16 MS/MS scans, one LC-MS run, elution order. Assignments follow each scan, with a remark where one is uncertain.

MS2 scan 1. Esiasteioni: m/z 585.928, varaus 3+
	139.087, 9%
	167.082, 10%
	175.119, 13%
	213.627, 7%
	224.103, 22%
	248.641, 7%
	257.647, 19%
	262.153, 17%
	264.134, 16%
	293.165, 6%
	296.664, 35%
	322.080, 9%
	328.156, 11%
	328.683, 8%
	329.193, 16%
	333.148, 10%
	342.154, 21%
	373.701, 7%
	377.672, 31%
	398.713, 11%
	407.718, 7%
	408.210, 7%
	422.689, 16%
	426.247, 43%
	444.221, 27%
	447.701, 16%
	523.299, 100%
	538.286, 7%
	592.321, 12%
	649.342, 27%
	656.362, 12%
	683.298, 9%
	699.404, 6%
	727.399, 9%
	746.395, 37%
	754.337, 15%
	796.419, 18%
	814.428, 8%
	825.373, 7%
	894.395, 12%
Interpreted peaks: y1+ +R = 175.12, y3+ +PG = 329.19, y4+ +P = 426.25, y4++ = 213.63, y5+ +P = 523.30, y5++ = 262.15, y8++ +PGS(ph) = 422.69, b5+ = 683.30, b5++ = 342.15, b6+ +A = 754.34, b6++ = 377.67, b7+ +A = 825.37, y6-H3PO4+ = 592.32, y6-H3PO4++ = 296.66, y7-H3PO4+ = 649.34, y8-H3PO4+ = 746.40, y8-H3PO4++ = 373.70, b4-H3PO4++ = 257.65, b5-H3PO4++ = 293.17, b5-H2O++ = 333.15, b6-H3PO4+ = 656.36, b6-H3PO4++ = 328.68, b7-H3PO4+ = 727.40, b8-H3PO4+ = 814.43, b8-H2O+ = 894.40, b8-H3PO4++ = 407.72, b8-H2O++ = 447.70, int PGS(ph) = 322.08
Sequence: (itraq4)-RGSS(ph)AAASPGS(ph)PPPGR, 55% or (itraq4)-RGS(ph)SAAASPGS(ph)PPPGR, 45%
Localization is not certain.

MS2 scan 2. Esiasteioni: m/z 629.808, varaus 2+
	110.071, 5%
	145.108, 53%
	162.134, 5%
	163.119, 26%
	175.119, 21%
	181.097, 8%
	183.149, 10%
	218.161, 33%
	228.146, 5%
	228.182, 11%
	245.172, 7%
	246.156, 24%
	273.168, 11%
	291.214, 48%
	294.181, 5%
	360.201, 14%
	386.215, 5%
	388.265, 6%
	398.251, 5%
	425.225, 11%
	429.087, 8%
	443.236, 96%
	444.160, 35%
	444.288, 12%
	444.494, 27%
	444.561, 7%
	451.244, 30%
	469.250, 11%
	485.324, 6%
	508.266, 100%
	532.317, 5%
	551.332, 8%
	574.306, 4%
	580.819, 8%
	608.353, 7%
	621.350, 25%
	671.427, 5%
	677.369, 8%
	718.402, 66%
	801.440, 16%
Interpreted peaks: y1+ +K(itraq4) = 291.21, y2+ +C(cam) = 451.24, y3+ +G = 508.27, y4+ +I = 621.35, y5+ +P = 718.40, b1+ +(itraq4)-T = 246.16, b2+ +N = 360.20, y6-H3PO4+ = 801.44, b3-H3PO4+ = 443.24, a1+ = 218.16, parent-H3PO4++ = 580.82, tag ion = 145.11
Sequence: (itraq4)-TNT(ph)PIGC(cam)K(itraq4), 99%

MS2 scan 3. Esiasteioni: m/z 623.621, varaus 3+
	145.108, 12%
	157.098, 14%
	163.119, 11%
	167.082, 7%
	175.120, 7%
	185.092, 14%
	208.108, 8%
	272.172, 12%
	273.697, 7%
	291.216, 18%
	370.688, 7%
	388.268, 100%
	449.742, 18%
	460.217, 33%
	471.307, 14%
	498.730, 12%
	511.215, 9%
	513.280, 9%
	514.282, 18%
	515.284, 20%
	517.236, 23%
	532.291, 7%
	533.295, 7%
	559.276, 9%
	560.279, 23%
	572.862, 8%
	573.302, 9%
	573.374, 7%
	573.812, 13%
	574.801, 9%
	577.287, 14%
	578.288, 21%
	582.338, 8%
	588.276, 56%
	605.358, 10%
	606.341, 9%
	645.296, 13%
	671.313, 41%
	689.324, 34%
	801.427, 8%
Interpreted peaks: y1+ +K(itraq4) = 291.22, y2+ +P = 388.27, y7++ = 498.73, b3+ +(itraq4)-AED = 460.22, b4+ +G = 517.24, b5+ +A = 588.28, b6+ +T = 689.32, y3-H3PO4+ = 471.31, y6-H3PO4+ = 801.43, y7-H3PO4++ = 449.74, b6-H2O+ = 671.31, a5+ = 560.28, int PS-CO = 157.10, int PS-H2O = 167.08, int PS = 185.09, tag ion = 145.11
Sequence: (itraq4)-AEDGATPSPSNET(ph)PK(itraq4), 95%

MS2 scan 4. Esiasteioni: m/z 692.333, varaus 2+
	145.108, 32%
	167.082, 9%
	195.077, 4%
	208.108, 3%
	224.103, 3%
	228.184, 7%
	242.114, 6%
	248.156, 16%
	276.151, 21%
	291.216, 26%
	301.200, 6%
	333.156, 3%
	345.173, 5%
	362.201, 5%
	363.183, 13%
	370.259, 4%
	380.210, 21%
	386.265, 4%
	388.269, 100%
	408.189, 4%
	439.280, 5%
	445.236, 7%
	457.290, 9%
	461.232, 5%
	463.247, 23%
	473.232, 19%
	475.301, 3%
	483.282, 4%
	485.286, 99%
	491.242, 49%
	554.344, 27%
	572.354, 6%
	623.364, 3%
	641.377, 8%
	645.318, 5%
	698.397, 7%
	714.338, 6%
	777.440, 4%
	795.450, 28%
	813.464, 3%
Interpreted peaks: y1+ +K(itraq4) = 291.22, y2+ +P = 388.27, y3+ +S = 475.30, y4+ +P = 572.35, b1+ +(itraq4)-M = 276.15, b2+ +S = 363.18, b3+ +Q = 491.24, b5+ +PG = 645.32, y2-H2O+ = 370.26, y3-H2O+ = 457.29, y4-H2O+ = 554.34, y5-H3PO4+ = 641.38, y6-H3PO4+ = 698.40, y7-H3PO4+ = 795.45, b2-H2O+ = 345.17, b3-H2O+ = 473.23, b6-H3PO4+ = 714.34, a1+ = 248.16, a3+ = 463.25, tag ion = 145.11
Sequence: (itraq4)-MSQPGS(ph)PSPK(itraq4), 85% or (itraq4)-MSQPGSPS(ph)PK(itraq4), 15%
Localization is not certain.

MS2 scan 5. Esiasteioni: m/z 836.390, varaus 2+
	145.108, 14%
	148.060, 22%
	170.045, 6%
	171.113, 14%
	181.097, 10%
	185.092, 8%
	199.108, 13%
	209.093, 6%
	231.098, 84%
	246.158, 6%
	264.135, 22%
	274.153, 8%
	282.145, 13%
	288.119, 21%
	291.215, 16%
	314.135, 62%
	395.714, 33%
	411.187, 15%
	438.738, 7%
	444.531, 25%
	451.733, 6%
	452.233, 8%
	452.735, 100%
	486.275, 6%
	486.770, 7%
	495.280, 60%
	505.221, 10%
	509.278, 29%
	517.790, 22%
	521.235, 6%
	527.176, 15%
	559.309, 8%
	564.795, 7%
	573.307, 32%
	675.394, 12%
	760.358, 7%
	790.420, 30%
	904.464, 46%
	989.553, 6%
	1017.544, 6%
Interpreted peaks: y1+ +E = 148.06, y4+ +PTT(ph) = 527.18, b1+ +(itraq4)-E = 274.15, b3+ +EK(itraq4) = 675.39, b4+ +D = 790.42, b5+ +N = 904.46, b5++ = 452.74, b6+ +I = 1017.54, b6++ = 509.28, b7++ +Q = 573.31, y2-H3PO4+ = 231.10, b7-NH3++ = 564.80, a1+ = 246.16, a6+ = 989.55, int PT-CO = 171.11, int PT-H2O = 181.10, int PT = 199.11, tag ion = 145.11
Sequence: (itraq4)-EEK(itraq4)DNIQPTT(ph)E, 85% or (itraq4)-EEK(itraq4)DNIQPT(ph)TE, 15%
Localization is not certain.

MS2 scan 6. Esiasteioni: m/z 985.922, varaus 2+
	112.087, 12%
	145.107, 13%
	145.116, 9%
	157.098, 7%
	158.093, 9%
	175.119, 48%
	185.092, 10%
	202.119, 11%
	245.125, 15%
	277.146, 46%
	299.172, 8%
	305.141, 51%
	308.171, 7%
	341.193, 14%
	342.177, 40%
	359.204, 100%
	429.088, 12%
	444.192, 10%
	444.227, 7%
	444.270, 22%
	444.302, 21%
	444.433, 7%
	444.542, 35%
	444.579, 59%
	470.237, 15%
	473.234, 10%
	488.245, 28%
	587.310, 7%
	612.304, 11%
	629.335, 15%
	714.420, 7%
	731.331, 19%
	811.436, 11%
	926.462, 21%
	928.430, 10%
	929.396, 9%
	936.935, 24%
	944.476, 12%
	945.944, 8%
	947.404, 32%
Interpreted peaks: y1+ +R = 175.12, y3+ +PS = 359.20, y4+ +E = 488.25, y6+ +NE = 731.33, y8+ +SE = 947.40, b1+ +(itraq4)-C(cam) = 305.14, b3+ +PA = 473.23, b4+ +R = 629.34, y1-NH3+ = 158.09, y2-NH3+ = 245.13, y3-H2O+ = 341.19, y3-NH3+ = 342.18, y4-H2O+ = 470.24, y8-H2O+ = 929.40, b4-NH3+ = 612.30, b6-H3PO4+ = 811.44, b7-H3PO4+ = 926.46, a1+ = 277.15, parent-H3PO4++ = 936.94, int PS-CO = 157.10, int PS = 185.09, Imm-R-NH3 = 112.09, tag ion = 145.11
Sequence: (itraq4)-C(cam)PARLS(ph)DSENEEPSR, 65% or (itraq4)-C(cam)PARLSDS(ph)ENEEPSR, 30%
Localization is not certain.

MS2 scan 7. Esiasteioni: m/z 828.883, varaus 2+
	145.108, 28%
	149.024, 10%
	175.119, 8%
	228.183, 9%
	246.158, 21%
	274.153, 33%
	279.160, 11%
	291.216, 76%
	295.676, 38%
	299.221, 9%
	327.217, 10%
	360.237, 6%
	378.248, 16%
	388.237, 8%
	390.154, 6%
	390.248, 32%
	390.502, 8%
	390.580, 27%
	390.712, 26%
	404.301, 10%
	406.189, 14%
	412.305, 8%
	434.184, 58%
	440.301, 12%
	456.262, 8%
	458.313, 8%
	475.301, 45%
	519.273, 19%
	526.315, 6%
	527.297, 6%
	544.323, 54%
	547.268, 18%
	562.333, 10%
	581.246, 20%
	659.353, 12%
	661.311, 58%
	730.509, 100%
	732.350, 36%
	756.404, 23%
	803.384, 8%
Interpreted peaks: y1+ +K(itraq4) = 291.22, y2+ +S = 378.25, y3+ +P = 475.30, b1+ +(itraq4)-E = 274.15, b2+ +C(cam) = 434.18, b3+ +I = 547.27, b4+ +N = 661.31, b5+ +A = 732.35, b6+ +A = 803.38, y2-H2O+ = 360.24, y4-H3PO4+ = 544.32, y5-H3PO4+ = 659.35, y6-H3PO4+ = 756.40, a1+ = 246.16, a2+ = 406.19, a3+ = 519.27, tag ion = 145.11
Sequence: (itraq4)-EC(cam)INAAPDS(ph)PSK(itraq4), 99%

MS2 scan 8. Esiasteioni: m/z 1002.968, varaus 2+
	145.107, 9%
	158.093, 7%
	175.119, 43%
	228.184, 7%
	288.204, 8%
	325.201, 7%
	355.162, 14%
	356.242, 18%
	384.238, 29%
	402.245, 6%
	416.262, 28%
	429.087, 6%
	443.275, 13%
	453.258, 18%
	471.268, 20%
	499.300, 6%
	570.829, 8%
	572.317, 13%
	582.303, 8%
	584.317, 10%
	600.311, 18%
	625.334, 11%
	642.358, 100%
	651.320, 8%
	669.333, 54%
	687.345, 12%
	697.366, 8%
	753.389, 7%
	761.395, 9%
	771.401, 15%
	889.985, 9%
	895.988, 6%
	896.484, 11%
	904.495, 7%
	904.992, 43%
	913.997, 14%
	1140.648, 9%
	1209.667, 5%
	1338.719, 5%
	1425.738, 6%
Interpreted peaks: y1+ +R = 175.12, y2+ +L = 288.20, y3+ +Q = 416.26, y5+ +PE = 642.36, y6+ +E = 771.40, y8+ +PK(itraq4) = 1140.65, y8++ = 570.83, b2+ +(ac)-SK(itraq4) = 402.25, y1-NH3+ = 158.09, y5-NH3+ = 625.33, y6-H2O+ = 753.39, y9-H3PO4+ = 1209.67, y10-H3PO4+ = 1338.72, b2-H2O+ = 384.24, b3-H3PO4+ = 471.27, b4-H3PO4+ = 600.31, int PEQ = 355.16, int PK(itraq4)E = 499.30, tag ion = 145.11
Sequence: (ac)-SK(itraq4)S(ph)ES(ph)PK(itraq4)EPEQLR, 70% or (ac)-S(ph)K(itraq4)SES(ph)PK(itraq4)EPEQLR, 30%
Localization is not certain.

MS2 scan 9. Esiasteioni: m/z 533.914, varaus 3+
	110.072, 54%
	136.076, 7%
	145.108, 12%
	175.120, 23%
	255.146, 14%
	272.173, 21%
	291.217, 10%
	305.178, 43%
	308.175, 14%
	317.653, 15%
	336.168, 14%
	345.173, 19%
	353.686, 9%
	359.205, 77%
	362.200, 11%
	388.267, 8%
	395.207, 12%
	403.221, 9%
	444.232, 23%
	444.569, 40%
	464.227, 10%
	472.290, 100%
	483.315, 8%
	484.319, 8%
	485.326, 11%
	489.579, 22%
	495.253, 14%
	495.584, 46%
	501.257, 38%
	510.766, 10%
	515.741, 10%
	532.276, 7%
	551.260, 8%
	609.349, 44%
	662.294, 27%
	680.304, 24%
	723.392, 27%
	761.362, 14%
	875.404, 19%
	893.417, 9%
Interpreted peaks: y1+ +R = 175.12, y2+ +P = 272.17, y3+ +S = 359.21, y4+ +L = 472.29, y5+ +H = 609.35, y5++ = 305.18, y6+ +N = 723.39, y6++ = 362.20, b1+ +(itraq4)-Y = 308.18, b2+ +S = 395.21, y2-NH3+ = 255.15, y6-NH3++ = 353.69, y7-NH3++ = 403.22, y9-H3PO4++ = 510.77, b3-H2O+ = 464.23, b4-H3PO4+ = 551.26, b5-H3PO4+ = 680.30, b7-H3PO4+ = 893.42, b8-H3PO4++ = 515.74, parent-H3PO4+++ = 501.26, Imm-H = 110.07, Imm-Y = 136.08, tag ion = 145.11
Sequence: (itraq4)-YSSS(ph)EVNHLSPR, 75% or (itraq4)-YSS(ph)SEVNHLSPR, 20%
Localization is not certain.

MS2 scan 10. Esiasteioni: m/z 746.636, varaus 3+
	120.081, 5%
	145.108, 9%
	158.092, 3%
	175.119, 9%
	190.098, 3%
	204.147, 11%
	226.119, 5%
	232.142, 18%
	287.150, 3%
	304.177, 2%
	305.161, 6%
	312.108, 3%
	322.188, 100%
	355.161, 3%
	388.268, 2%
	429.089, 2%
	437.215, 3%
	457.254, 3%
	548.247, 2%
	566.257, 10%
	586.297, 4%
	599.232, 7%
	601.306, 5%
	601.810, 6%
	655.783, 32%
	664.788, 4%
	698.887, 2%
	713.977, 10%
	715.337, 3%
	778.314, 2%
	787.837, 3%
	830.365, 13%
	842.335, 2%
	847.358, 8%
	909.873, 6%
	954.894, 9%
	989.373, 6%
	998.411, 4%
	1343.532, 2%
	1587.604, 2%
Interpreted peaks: y1+ +R = 175.12, y2+ +F = 322.19, y3+ +D = 437.22, y4+ +E = 566.26, b1+ +(itraq4)-S = 232.14, b3+ +PQ = 457.25, b4+ +E = 586.30, b5+ +E = 715.34, b6+ +D = 830.37, y1-NH3+ = 158.09, y2-H2O+ = 304.18, y2-NH3+ = 305.16, y4-H2O+ = 548.25, y7-H3PO4+ = 847.36, y10-H3PO4++ = 655.78, y13-H3PO4++ = 842.34, y15-H3PO4++ = 954.89, b12-H3PO4++ = 787.84, b14-H3PO4++ = 909.87, a1+ = 204.15, parent-H3PO4+++ = 713.98, int PQ = 226.12, int PQE = 355.16, int PQEED = 599.23, Imm-F = 120.08, tag ion = 145.11
Sequence: (itraq4)-SPQEEDFRC(cam)PS(ph)DEDFR, 99%

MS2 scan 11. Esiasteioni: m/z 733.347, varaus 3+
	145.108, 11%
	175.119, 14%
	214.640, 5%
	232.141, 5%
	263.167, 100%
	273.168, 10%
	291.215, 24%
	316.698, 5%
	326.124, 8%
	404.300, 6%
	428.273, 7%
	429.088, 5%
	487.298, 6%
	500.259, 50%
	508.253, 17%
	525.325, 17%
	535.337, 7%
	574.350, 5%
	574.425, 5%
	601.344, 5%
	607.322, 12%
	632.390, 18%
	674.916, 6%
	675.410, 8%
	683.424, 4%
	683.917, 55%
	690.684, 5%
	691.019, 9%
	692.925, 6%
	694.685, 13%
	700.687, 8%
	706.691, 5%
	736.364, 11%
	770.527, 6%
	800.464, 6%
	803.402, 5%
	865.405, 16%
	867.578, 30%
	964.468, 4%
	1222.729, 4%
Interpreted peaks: y1+ +R = 175.12, y3+ +PR = 428.27, y3++ = 214.64, y4+ +P = 525.33, y4++ = 263.17, b1+ +(itraq4)-S = 232.14, b3+ +FE = 508.25, b4+ +V = 607.32, b5+ +E = 736.36, b6+ +E = 865.41, b7+ +V = 964.47, parent-H3PO4+++ = 700.69, tag ion = 145.11
Sequence: (itraq4)-SFEVEEVETPNST(ph)PPRR, 80% or (itraq4)-SFEVEEVET(ph)PNSTPPRR, 10% or (itraq4)-SFEVEEVETPNS(ph)TPPRR, 5%
Localization is not certain.

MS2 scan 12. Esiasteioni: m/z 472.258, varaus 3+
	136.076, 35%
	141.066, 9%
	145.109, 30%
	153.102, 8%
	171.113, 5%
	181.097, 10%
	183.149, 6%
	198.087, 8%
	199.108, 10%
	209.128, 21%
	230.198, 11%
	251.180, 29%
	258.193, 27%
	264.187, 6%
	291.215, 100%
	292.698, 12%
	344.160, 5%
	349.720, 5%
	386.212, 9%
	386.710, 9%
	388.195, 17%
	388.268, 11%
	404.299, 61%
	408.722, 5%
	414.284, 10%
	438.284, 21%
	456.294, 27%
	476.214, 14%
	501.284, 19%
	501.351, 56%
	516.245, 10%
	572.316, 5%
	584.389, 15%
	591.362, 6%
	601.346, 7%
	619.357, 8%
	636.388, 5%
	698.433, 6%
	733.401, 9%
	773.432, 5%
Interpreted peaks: y1+ +K(itraq4) = 291.22, y2+ +L = 404.30, y3+ +P = 501.35, y3++ = 251.18, b1+ +(itraq4)-I = 258.19, b3+ +PT = 456.29, b4+ +Y = 619.36, b5+ +N = 733.40, y4-H3PO4+ = 584.39, y4-H3PO4++ = 292.70, y5-H3PO4+ = 698.43, y5-H3PO4++ = 349.72, b3-H2O+ = 438.28, b4-H2O+ = 601.35, a1+ = 230.20, a4+ = 591.36, int PT-CO = 171.11, int PT-H2O = 181.10, int PT = 199.11, int PTYN = 476.21, Imm-Y = 136.08, tag ion = 145.11
Sequence: (itraq4)-IPTYNT(ph)PLK(itraq4), 99%

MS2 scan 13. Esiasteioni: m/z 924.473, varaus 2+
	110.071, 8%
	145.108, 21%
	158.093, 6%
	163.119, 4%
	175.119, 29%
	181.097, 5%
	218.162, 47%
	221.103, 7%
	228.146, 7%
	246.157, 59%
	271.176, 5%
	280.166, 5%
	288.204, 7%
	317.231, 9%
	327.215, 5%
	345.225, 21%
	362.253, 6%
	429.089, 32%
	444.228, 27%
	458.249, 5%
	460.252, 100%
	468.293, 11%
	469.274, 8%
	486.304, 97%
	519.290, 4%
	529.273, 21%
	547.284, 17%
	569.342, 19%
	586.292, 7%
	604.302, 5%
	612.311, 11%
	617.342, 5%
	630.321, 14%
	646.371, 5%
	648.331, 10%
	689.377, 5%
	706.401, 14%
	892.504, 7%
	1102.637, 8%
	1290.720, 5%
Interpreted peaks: y1+ +R = 175.12, y2+ +L = 288.20, y4+ +PT = 486.30, b1+ +(itraq4)-T = 246.16, b2+ +V = 345.23, b3+ +D = 460.25, b4+ +S = 547.28, b5+ +T = 648.33, y1-NH3+ = 158.09, y2-NH3+ = 271.18, y4-H2O+ = 468.29, y4-NH3+ = 469.27, y5-H3PO4+ = 569.34, y6-H3PO4+ = 706.40, y8-H3PO4+ = 892.50, y10-H3PO4+ = 1102.64, y12-H3PO4+ = 1290.72, b2-H2O+ = 327.22, b4-H2O+ = 529.27, b5-H2O+ = 630.32, a1+ = 218.16, a2+ = 317.23, a4+ = 519.29, Imm-H = 110.07, tag ion = 145.11
Sequence: (itraq4)-TVDSTPLSVHT(ph)PTLR, 98%

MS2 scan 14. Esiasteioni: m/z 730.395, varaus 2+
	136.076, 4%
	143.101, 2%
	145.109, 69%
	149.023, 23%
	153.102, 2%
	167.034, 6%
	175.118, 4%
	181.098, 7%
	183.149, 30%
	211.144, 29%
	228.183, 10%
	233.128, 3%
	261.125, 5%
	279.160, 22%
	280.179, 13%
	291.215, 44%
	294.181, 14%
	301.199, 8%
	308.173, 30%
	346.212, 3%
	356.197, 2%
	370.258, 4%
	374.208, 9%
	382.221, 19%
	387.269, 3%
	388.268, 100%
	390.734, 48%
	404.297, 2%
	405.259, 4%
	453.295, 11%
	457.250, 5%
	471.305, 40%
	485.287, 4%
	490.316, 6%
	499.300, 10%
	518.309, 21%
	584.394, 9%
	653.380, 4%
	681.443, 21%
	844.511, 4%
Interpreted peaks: y1+ +K(itraq4) = 291.22, y2+ +P = 388.27, b1+ +(itraq4)-Y = 308.17, b3+ +PI = 518.31, y2-H2O+ = 370.26, y3-H3PO4+ = 471.31, y4-H3PO4+ = 584.39, y5-H3PO4+ = 681.44, y6-H3PO4+ = 844.51, a1+ = 280.18, a3+ = 490.32, int PI-CO = 183.15, int PI = 211.14, int YP-CO = 233.13, int YP = 261.13, int PIY = 374.21, Imm-Y = 136.08, tag ion = 145.11
Sequence: (itraq4)-YPIYPLT(ph)PK(itraq4), 99%

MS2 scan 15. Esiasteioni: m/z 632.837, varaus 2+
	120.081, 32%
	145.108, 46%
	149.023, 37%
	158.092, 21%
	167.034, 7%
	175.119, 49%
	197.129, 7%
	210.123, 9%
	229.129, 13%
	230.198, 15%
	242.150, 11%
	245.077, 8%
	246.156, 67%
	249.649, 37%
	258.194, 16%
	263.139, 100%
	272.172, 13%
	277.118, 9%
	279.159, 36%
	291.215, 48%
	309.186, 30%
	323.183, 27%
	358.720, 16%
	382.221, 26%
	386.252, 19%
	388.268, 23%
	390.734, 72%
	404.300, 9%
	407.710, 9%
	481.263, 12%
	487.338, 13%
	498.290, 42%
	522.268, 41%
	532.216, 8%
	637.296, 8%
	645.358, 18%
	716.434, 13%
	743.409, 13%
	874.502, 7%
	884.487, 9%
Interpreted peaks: y1+ +R = 175.12, y2+ +A = 246.16, y4+ +FE = 522.27, y5+ +D = 637.30, b1+ +(itraq4)-L = 258.19, b2+ +Q = 386.25, b5+ +IED = 743.41, y1-NH3+ = 158.09, y2-NH3+ = 229.13, a1+ = 230.20, Imm-F = 120.08, tag ion = 145.11
Sequence: (itraq4)-LQIEDFEAR, 99%

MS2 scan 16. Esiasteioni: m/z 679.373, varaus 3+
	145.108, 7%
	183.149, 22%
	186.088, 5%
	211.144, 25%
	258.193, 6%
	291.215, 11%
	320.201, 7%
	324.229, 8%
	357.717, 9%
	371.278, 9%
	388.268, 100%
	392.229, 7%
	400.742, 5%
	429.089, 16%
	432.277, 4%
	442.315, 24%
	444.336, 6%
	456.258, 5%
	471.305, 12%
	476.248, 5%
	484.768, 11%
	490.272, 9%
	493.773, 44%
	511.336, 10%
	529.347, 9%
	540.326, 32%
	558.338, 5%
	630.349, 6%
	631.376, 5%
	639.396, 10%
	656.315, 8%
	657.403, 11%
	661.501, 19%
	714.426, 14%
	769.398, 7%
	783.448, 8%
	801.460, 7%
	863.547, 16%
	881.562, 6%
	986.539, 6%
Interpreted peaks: y1+ +K(itraq4) = 291.22, y2+ +P = 388.27, y4+ +ST(ph) = 656.32, y5+ +L = 769.40, y7++ +PL = 490.27, b1+ +(itraq4)-L = 258.19, b2+ +L = 371.28, b3+ +A = 442.32, b4+ +S = 529.35, b5+ +Q = 657.40, b6+ +G = 714.43, b7+ +S = 801.46, b9+ +QG = 986.54, y3-H3PO4+ = 471.31, y4-H3PO4+ = 558.34, y7-H3PO4+ = 881.56, b4-H2O+ = 511.34, b5-H2O+ = 639.40, b7-H2O+ = 783.45, int PL-CO = 183.15, int QG = 186.09, int PL = 211.14, int PLL = 324.23, tag ion = 145.11
Sequence: (itraq4)-LLASQGSQGAPLLST(ph)PK(itraq4), 90% or (itraq4)-LLASQGSQGAPLLS(ph)TPK(itraq4), 5%
Localization is not certain.

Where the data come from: The sample was taken from Homo sapiens. The sample: strain: HCT116; material: cells; extract: IMAC phosphopeptide enrichment; itraq mix: metastatic clone (116, 117) and non-metastatic parent clone (114, 115). The peptides result from digestion with trypsin. Which instrument? LTQ Orbitrap Velos.